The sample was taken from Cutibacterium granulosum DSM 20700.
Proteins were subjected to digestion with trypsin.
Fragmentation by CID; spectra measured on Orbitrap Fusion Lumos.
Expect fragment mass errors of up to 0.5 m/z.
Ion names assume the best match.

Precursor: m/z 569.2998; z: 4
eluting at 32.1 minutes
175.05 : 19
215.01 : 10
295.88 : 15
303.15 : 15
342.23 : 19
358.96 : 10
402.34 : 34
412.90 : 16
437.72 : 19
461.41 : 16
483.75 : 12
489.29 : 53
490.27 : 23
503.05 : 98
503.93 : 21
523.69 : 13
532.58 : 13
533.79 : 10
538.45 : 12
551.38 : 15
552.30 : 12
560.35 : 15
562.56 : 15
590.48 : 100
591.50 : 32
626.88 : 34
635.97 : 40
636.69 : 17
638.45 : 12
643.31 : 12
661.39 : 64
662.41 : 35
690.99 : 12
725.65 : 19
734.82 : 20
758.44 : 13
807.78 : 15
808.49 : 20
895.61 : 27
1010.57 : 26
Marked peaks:
175.05	y1 +R
303.15	y2 +Q
402.34	y3 +V
489.29	y4 +S
590.48	y5 +T
295.88	y5²⁺
661.39	y6 +A
808.49	y7 +F
895.61	y8 +S
1010.57	y9 +D
635.97	y11²⁺ +PY
215.01	b3²⁺ +RRD
503.05	b8²⁺
551.38	b9²⁺ +P
807.78	b13²⁺
562.56	b14³⁺ +A
643.31	y6-H2O
626.88	y11-H2O²⁺
490.27	y4 isotope
591.50	y5 isotope
662.41	y6 isotope
Interpretation: RRDVLVQHPYDSFATSVQR
Confidence: 99%
Competing matches: none
Precursor mass error: +1.6 ppm
Backbone bonds with an ion: 12 of 18
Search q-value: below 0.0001
Protein: Polyphosphate kinase (ppk, U1FC90)
Taxon: Cutibacterium granulosum
Precursor neutral mass: 2273.170 Da
Order not fixed by the main ion series: R1-D3, V4-H8